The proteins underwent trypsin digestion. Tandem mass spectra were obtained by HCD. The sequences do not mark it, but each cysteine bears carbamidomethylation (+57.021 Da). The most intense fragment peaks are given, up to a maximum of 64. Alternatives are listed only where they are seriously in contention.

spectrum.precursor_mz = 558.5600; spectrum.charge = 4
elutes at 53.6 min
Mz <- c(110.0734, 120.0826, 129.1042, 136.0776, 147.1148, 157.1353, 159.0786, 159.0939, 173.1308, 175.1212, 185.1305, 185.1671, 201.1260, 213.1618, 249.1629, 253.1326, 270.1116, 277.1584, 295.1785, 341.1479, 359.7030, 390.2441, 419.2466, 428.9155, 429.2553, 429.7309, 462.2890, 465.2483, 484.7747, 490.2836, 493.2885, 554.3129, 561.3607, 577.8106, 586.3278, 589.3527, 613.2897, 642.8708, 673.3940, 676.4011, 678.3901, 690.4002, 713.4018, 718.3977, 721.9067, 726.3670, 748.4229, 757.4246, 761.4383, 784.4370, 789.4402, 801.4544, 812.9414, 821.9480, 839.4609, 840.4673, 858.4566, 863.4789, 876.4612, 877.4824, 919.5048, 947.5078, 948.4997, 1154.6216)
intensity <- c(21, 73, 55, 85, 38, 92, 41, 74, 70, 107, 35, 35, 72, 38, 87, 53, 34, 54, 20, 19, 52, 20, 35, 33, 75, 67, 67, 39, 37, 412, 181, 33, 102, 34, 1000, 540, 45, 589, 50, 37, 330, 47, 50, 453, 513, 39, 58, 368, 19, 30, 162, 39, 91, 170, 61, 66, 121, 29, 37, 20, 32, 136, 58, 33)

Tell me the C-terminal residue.
Arginine [R].

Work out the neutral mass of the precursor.
2230.211 Da, calculated as (m/z − 1.00728) × 4.

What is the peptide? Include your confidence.
- RVYAVEASAIWQQAREVVR [secure]

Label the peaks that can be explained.
120.08 -> b2-NH3++ | 136.08 -> imm. Y | 157.14 -> AI-CO internal | 159.08 -> AS internal | 159.09 -> imm. W | 175.12 -> y1 | 185.13 -> AI internal | 295.18 -> b5++ | 359.70 -> b6++ | 419.25 -> b3 | 428.92 -> y10+++ | 429.26 -> y7++ | 429.73 -> b8-H2O++ | 462.29 -> a4 | 465.25 -> b9-H2O++ | 484.77 -> y8-NH3++ | 490.28 -> b4 | 493.29 -> y8++ | 554.31 -> p-NH3++++ | 561.36 -> a5 | 577.81 -> y9-NH3++ | 586.33 -> y9++ | 589.35 -> b5 | 642.87 -> y10++ | 678.39 -> y11++ | 690.40 -> a6 | 718.40 -> b6 | 721.91 -> y12++ | 748.42 -> y13-H2O++ | 757.42 -> y13++ | 761.44 -> a7 | 789.44 -> b7 | 812.94 -> y14-H2O++ | 821.95 -> y14++ | 858.46 -> b8-H2O | 876.46 -> b8 | 947.51 -> b9 | 1154.62 -> y9-NH3